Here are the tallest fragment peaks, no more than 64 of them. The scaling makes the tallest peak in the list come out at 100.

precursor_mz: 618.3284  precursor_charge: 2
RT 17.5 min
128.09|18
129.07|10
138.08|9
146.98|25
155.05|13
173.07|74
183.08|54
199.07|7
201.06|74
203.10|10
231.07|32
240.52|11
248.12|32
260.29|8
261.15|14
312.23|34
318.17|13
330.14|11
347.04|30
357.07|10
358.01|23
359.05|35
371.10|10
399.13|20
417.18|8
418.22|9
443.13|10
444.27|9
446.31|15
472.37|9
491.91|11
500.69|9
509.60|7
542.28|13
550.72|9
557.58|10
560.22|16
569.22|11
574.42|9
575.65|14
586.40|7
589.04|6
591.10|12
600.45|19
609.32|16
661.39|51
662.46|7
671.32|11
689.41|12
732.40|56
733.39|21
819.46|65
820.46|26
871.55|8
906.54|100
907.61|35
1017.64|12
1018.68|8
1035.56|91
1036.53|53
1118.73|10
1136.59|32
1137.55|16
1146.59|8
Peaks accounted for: 146.98 y1; 173.07 a2; 183.08 b2-H2O; 201.06 b2; 248.12 y2; 312.23 b3-H2O; 330.14 b3; 399.13 b4-H2O; 417.18 b4; 446.31 y4; 574.42 y5; 609.32 parent-H2O++; 661.39 y6; 662.46 y6 iso1; 732.40 y7; 733.39 y7 iso1; 819.46 y8; 820.46 y8 iso1; 906.54 y9; 907.61 y9 iso1; 1035.56 y10; 1036.53 y10 iso1; 1136.59 y11; 1137.55 y11 iso1
Best hit: VTESSASQVVTK
Reliability: firm, 99%
Close rivals: none
PTMs: none
Molecular formula: C51H90N14O21
Calculated monoisotopic mass: 1234.6405 Da
Error: +1.4 ppm
Bond coverage: 10 of 11
Protein match: Erythrocyte membrane protein band 4.1 like 3 (Epb41l3, A0A5F8MPE1)
Position in protein: 736-747
Protein's organism: Mus musculus
Measured neutral mass: 1234.642 Da
Order not fixed by the main ion series: none

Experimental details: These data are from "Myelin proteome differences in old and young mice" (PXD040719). The origin of the sample is Mus musculus. Sample conditions: strain: C57BL/6J; material: sciatic nerve myelin fraction (pooled nerves); extract: myelin isolated by sucrose gradient ultracentrifugation. Protease: trypsin. The measurements used Orbitrap Fusion Lumos as the mass spectrometer and HCD for fragmentation. The fragment scans are low resolution (about ±0.5 m/z).